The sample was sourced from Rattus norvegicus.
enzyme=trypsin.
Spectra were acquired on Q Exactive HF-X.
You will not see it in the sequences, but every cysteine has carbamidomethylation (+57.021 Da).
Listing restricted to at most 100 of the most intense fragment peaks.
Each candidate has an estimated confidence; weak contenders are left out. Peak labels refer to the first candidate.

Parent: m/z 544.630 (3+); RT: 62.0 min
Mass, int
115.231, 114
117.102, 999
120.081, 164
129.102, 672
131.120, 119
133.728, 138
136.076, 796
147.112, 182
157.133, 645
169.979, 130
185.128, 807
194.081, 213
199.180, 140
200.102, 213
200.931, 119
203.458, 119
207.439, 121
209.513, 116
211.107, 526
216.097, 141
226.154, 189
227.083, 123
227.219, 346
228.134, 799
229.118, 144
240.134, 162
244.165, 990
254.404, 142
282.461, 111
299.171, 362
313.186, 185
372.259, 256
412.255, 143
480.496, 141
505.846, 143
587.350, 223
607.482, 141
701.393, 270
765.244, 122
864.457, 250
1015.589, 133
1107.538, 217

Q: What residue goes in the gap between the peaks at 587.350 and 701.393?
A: Difference 114.043, in line with asparagine (N) (residue mass 114.043).

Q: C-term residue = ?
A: Lysine (K)

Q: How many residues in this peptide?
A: It has 14 residues.

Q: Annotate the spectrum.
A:
* 244.165 = y2
* 185.128 = internal AL
* 228.134 = b2
* 136.076 = imm. Y
* 129.102 = y1-H2O
* 157.133 = internal AL-CO
* 211.107 = b2-NH3
* 299.171 = b3
* 701.393 = y6
* 372.259 = y3
* 864.457 = y7
* 587.350 = y5
* 1107.538 = y9
* 200.102 = internal QA
* 226.154 = y2-H2O
* 313.186 = internal QAL
* 147.112 = y1
* 229.118 = internal LD
* 412.255 = b4
* 216.097 = internal SQ

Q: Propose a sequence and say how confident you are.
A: VQALLDQYNSQKPK
Confidence: very strong

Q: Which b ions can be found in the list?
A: b2, b3 and b4.